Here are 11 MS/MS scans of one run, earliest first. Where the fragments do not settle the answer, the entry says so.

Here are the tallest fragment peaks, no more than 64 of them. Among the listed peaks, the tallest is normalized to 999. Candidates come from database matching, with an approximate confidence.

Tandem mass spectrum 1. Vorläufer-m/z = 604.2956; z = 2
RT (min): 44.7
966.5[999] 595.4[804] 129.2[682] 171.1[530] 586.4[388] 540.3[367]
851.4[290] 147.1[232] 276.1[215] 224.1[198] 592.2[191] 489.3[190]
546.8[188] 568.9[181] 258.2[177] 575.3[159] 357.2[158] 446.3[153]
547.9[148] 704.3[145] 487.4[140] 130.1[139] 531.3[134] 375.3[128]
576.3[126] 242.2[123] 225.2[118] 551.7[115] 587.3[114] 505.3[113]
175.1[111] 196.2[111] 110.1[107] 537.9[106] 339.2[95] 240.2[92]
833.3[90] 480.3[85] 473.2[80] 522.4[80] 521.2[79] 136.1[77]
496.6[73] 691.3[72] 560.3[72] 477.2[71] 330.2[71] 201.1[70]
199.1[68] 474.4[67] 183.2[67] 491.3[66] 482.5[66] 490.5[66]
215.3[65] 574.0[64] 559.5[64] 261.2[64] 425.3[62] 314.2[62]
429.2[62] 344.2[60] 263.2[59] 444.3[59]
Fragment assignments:
147.1,y1 +K
276.1,y2 +E
375.3,y3 +V
446.3,y4 +A
575.3,y5 +E
704.3,y6 +E
851.4,y7 +F
966.5,y8 +D
242.2,b2 +(ac)-AK
357.2,b3 +D
833.3,b7
531.3,b9++ +VE
129.2,y1-H2O
258.2,y2-H2O
429.2,y4-NH3
224.1,b2-H2O
339.2,b3-H2O
595.4,p-H2O++
Possible sequences:
1. (ac)-AKDFEEAVEK | probable, 85%
Mods: acetylation on the N-terminus; Calculated monoisotopic mass: 1206.5768 Da; Backbone bonds with an ion: 8 of 9; Order not shown by the fragments: A1-K2

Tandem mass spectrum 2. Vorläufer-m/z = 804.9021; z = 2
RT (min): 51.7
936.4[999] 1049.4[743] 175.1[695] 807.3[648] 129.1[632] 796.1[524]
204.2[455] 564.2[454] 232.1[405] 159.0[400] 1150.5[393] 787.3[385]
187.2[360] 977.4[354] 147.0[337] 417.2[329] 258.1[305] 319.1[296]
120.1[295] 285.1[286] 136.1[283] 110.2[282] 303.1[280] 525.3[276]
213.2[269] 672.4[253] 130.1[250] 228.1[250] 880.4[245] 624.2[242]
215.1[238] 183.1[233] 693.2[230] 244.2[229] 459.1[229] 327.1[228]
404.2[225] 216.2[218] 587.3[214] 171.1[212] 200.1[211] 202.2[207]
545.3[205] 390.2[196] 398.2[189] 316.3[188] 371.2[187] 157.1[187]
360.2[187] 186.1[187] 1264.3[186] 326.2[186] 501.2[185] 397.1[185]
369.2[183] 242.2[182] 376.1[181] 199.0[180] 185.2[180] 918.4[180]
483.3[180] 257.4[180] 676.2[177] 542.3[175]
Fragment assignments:
175.1,y1 +R
232.1,y2 +G
417.2,y3 +K(cam)
564.2,y4 +F
693.2,y5 +E
807.3,y6 +N
936.4,y7 +E
1049.4,y8 +L
525.3,y8++
1150.5,y9 +T
159.0,b2 +TG
258.1,b3 +V
459.1,b5 +SN
157.1,y1-H2O
215.1,y2-NH3
918.4,y7-H2O
327.1,b4-H2O
676.2,y11++ or y5-NH3
796.1,p-H2O++
120.1,immonium F
Possible sequences:
1. TGVSNTLENEFK(cam)GR | likely, 75%

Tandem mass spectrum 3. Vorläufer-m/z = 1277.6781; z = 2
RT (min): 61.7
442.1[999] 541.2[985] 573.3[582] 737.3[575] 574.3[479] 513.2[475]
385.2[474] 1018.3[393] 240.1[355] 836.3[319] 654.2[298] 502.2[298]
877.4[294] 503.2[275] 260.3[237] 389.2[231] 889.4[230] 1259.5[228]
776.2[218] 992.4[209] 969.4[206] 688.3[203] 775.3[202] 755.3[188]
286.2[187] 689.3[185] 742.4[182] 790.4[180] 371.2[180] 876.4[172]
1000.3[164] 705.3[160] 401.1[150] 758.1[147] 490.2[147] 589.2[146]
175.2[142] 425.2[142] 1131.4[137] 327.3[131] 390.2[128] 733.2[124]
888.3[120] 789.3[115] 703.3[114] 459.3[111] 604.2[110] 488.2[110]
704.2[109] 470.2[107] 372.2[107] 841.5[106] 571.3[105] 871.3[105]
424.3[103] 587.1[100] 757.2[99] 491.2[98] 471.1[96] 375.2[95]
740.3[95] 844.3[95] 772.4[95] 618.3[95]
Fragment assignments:
175.2,y1 +R
385.2,y3 +PL
513.2,y4 +K
742.4,y6 +TQ
841.5,y7 +V
969.4,y8 +Q
240.1,b2 +(+26)-VN
442.1,b4 +SD
541.2,b5 +V
654.2,b6 +L
755.3,b7 +T
425.2,b4-NH3
737.3,b7-H2O
836.3,b8-H2O
Possible sequences:
1. (+26)-VNSDVLTVSTVNSQDQVTQKPLR | probable, 90%
Mods: an acetaldehyde adduct on the N-terminus; Calculated monoisotopic mass: 2553.3398 Da; Backbone bonds with an ion: 11 of 22; Order not shown by the fragments: V1-N2, S3-D4, V8-D15, T18-Q19, P21-L22

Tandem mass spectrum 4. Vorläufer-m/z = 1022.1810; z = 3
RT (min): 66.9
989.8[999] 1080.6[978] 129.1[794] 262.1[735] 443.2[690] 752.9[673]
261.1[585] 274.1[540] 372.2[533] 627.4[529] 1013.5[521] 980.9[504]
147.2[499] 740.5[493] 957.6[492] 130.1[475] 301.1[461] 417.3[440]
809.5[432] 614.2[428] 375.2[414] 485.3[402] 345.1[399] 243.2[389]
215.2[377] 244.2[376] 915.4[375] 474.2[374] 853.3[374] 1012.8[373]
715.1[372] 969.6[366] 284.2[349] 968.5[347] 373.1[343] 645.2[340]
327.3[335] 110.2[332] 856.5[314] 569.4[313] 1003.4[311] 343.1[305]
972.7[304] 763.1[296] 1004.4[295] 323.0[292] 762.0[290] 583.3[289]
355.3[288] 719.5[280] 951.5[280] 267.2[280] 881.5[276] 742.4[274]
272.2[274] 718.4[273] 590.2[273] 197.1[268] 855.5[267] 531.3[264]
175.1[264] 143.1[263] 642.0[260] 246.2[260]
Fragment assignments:
147.2,y1 +K
261.1,y2 +N
627.4,y5 +RPL
742.4,y6 +D
855.5,y7 +L
968.5,y8 +L
715.1,y13++
642.0,y17+++
274.1,b2 +LC(cam)
345.1,b3 +A
474.2,b4 +E
718.4,b11++
762.0,b12++ +S
969.6,b16++
129.1,y1-H2O
951.5,y8-NH3
246.2,a2
583.3,a5
110.2,immonium H
Possible sequences:
1. LC(cam)AEHNRPYM(ox)FSISTNGTLLDRPLNK at M+1 | probable, 95%
Mods: carbamidomethylation on C2 and oxidation on M10; Calculated monoisotopic mass: 3062.5066 Da; Backbone bonds with an ion: 14 of 25; Taxon: Salmonella phage; Order not shown by the fragments: L1-C2, H5-Y9, M10-F11, S14-N16, G17-T18, R22-L24

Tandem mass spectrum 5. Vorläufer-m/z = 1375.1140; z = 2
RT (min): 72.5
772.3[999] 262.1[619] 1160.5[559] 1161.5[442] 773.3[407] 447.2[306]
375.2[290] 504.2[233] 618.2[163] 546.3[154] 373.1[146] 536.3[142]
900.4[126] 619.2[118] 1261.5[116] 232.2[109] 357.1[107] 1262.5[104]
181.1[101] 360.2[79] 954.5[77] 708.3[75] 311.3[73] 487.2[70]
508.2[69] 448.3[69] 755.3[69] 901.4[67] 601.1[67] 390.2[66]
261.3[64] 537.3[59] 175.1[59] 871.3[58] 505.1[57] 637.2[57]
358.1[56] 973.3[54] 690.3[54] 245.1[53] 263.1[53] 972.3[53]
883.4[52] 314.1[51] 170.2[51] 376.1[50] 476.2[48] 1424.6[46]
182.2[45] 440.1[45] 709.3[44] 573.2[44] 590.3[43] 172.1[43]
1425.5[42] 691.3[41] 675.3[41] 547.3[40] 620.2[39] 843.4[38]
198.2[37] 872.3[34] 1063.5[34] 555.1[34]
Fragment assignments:
175.1,y1 +R
232.2,y2 +G
360.2,y3 +Q
447.2,y4 +S
546.3,y5 +V
675.3,y6 +E
900.4,y8 +QP
1063.5,y9 +Y
1160.5,y10 +P
1261.5,y11 +T
1424.6,y12 +Y
262.1,b2 +NM(ox)
375.2,b3 +L
504.2,b4 +E
618.2,b5 +N
883.4,y8-NH3
245.1,b2-NH3
357.1,b3-H2O
487.2,b4-NH3
601.1,b5-NH3
755.3,b7-NH3
972.3,b8-H2O
973.3,b8-NH3
476.2,a4
590.3,a5
772.3,y7 or b7
376.1,b3 13C
448.3,y4 13C
505.1,b4 13C
547.3,y5 13C
901.4,y8 13C
1161.5,y10 13C
1262.5,y11 13C
1425.5,y12 13C
Possible sequences:
1. NM(ox)LENPGW(diox)YTAYTPYQPEVSQGR | probable, 85%
Mods: oxidation on M2 and dioxidation on W8; Calculated monoisotopic mass: 2748.2126 Da; Backbone bonds with an ion: 15 of 22; Order not shown by the fragments: N1-M2, P6-A11, Q16-P17

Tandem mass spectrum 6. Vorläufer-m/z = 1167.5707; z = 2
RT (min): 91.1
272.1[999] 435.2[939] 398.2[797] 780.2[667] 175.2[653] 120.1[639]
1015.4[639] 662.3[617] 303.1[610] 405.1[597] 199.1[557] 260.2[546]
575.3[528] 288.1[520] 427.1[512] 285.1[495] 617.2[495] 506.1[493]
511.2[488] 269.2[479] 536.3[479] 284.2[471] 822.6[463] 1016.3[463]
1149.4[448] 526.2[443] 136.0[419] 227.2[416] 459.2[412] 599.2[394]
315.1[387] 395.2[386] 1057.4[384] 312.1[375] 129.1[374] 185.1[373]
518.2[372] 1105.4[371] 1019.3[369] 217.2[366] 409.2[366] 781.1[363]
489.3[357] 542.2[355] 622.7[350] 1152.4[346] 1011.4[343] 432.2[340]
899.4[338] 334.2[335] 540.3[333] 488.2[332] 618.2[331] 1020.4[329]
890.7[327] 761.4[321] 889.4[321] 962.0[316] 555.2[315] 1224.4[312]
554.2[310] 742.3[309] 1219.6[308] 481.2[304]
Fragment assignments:
260.2,y2 +LK
536.3,y4 +YL
269.2,b2 +(+26)-LE
398.2,b3 +E
511.2,b4 +I
129.1,y1-H2O
120.1,immonium F
136.0,immonium Y
Possible sequences:
1. (+26)-LEEIQEC(cam)HLVSGDFDYLLK | possible, 40%

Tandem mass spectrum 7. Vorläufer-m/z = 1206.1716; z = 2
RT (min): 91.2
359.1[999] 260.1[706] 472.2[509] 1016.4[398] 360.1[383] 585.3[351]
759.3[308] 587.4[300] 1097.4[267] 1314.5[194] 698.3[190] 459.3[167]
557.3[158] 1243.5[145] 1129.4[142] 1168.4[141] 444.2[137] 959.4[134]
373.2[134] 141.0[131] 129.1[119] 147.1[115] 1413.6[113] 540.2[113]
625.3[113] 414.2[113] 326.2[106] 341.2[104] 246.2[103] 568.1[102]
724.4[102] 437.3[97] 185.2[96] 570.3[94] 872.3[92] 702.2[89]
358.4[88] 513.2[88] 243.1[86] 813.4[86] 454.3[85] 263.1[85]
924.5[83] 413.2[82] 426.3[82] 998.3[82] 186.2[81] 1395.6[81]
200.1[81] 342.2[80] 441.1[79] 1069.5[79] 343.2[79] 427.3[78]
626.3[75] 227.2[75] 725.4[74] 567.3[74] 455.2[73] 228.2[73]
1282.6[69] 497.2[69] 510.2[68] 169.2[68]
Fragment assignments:
147.1,y1 +K
246.2,y2 +V
459.3,y4 +VN
587.4,y5 +Q
702.2,y6 +D
759.3,y7 +G
872.3,y8 +L
959.4,y9 +S
1016.4,y10 +G
1129.4,y11 +L
1243.5,y12 +N
1314.5,y13 +A
1413.6,y14 +V
260.1,b2 +MQ
359.1,b3 +V
472.2,b4 +I
585.3,b5 +L
698.3,b6 +L
813.4,b7 +D
1097.4,b9 +K(cam)V
1168.4,b10 +A
1282.6,b11 +N
1395.6,b12 +L
129.1,y1-H2O
441.1,y4-H2O
570.3,y5-NH3
243.1,b2-NH3
341.2,b3-H2O
454.3,b4-H2O
567.3,b5-H2O
568.1,b5-NH3
444.2,a4
557.3,a5
1069.5,a9
998.3,b8 or y10-H2O
Possible sequences:
1. MQVILLDK(cam)VANLGSLGDQVNVK | likely, 75%

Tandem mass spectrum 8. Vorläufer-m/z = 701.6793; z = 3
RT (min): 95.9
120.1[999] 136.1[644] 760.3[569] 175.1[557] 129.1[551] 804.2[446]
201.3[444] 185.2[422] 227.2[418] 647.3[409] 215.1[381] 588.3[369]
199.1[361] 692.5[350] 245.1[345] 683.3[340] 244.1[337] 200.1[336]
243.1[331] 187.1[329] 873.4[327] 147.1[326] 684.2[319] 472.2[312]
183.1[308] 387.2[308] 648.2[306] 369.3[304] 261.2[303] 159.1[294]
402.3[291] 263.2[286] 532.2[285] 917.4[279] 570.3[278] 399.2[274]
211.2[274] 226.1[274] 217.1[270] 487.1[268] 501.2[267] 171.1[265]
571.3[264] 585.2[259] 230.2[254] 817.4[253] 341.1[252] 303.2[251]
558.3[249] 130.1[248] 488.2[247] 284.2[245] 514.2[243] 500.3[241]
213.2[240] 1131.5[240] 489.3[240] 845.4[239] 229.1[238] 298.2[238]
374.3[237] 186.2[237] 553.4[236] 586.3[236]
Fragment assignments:
147.1,y1 +K
261.2,y2 +N
532.2,y5 +EAA
647.3,y6 +D
760.3,y7 +L
873.4,y8 +I
487.1,y9++ +V
817.4,y15++
244.1,b2 +KD
187.1,b3++ +E
804.2,b7
917.4,b8 +L
1131.5,b10 +VD
243.1,y2-H2O
514.2,y5-H2O
226.1,b2-H2O
136.1,immonium Y
Possible sequences:
1. KDED(-h2o)GNYLVDVILDEAANK | possible, 40%
2. KD(-h2o)EDGNYLVDVILDEAANK | unlikely, 30%
3. KDE(-h2o)DGNYLVDVILDEAANK | unlikely, 5%
Same sequence; the site is what is uncertain.

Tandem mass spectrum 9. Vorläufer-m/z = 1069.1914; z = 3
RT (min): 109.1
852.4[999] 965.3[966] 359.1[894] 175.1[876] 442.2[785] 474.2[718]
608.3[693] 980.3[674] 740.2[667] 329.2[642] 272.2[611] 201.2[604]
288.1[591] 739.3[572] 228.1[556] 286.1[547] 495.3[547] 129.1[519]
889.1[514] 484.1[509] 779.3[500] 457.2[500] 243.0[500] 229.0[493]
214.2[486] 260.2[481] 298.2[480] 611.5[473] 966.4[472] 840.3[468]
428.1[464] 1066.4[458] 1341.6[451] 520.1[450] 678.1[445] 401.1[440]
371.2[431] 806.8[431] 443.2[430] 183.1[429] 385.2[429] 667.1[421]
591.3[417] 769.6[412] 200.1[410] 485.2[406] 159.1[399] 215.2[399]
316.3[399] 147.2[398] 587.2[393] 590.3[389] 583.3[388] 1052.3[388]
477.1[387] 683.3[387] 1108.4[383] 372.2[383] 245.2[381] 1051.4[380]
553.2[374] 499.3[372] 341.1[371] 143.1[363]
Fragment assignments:
147.2,y1 +K
260.2,y2 +L
520.1,y4 +EM
591.3,y5 +A
678.1,y6 +S
779.3,y7 +T
965.3,y9 +GE
1066.4,y10 +T
1341.6,y13 +GAF
143.1,b2 +AA
214.2,b3 +A
495.3,b6 +GSH
608.3,b7 +I
739.3,b8 +M
852.4,b9 +L
980.3,b11 +GA
1108.4,b12 +Q
889.1,b18++
966.4,y9 13C
Possible sequences:
1. AAAGSHIMLGAQNVDLNLSGAFTGETSAEMLK at M+1 | possible, 50%
2. AAAGSHIMLGAQNVDLN(deam)LSGAFTGETSAEMLK | unlikely, 25%
3. AAAGSHIMLGAQN(deam)VDLNLSGAFTGETSAEMLK | unlikely, 10%

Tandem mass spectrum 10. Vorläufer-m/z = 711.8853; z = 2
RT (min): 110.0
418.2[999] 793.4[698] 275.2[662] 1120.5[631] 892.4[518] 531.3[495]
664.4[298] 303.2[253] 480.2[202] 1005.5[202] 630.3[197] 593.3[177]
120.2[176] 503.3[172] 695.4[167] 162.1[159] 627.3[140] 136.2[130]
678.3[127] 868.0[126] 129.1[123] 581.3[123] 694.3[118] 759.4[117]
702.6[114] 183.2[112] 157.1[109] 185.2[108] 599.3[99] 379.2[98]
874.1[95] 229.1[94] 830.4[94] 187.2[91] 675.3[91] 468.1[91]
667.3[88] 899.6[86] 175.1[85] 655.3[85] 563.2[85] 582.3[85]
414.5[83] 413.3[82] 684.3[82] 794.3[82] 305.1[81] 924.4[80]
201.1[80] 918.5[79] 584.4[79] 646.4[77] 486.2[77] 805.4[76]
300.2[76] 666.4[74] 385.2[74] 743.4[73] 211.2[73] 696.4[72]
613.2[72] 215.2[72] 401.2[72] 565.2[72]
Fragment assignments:
175.1,y1 +R
379.2,y3 +GF
480.2,y4 +T
593.3,y5 +I
664.4,y6 +A
793.4,y7 +E
892.4,y8 +V
1005.5,y9 +L
1120.5,y10 +D
303.2,b2 +(+26)-IY
418.2,b3 +D
531.3,b4 +L
630.3,b5 +V
759.4,b6 +E
830.4,b7 +A
157.1,y1-H2O
305.1,y2-NH3
646.4,y6-H2O
401.2,b3-NH3
613.2,b5-NH3
275.2,a2
503.3,a4 or y9++
120.2,immonium F
794.3,y7 13C
Possible sequences:
1. (+26)-IYDLVEAITGFR | likely, 80%

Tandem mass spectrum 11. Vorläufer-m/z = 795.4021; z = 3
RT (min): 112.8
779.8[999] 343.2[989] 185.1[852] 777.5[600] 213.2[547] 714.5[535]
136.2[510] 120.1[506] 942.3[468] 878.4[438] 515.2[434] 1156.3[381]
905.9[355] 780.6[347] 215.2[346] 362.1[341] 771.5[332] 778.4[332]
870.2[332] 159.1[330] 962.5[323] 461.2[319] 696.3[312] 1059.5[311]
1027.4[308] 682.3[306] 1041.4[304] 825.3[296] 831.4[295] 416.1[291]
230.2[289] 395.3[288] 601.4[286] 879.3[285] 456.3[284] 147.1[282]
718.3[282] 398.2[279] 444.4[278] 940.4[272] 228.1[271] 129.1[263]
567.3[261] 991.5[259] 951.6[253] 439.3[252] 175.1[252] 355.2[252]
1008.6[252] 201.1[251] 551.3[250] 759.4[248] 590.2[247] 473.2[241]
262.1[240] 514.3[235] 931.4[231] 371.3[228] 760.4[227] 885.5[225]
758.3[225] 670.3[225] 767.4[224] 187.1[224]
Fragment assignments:
175.1,y1 +R
439.3,y3 +TY
567.3,y4 +Q
696.3,y5 +E
825.3,y6 +E
940.4,y7 +D
1041.4,y8 +T
1156.3,y9 +D
213.2,b2 +VI
670.3,b7-H2O
185.1,a2
771.5,b15-H2O++ or b8-H2O
120.1,immonium F
136.2,immonium Y
Possible sequences:
1. VIFGATVTVLNLDTDEEQTYR | probable, 90%
Mods: none; Calculated monoisotopic mass: 2383.1907 Da; Backbone bonds with an ion: 9 of 20; Order not shown by the fragments: V1-I2, F3-L12, T19-Y20

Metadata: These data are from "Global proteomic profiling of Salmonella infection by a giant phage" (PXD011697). The material is from Salmonella phage SPN3US. Proteins were subjected to digestion with trypsin. Tandem mass spectra were obtained on Orbitrap Fusion Lumos. Fragment masses are of low resolution, good to about 0.5 m/z.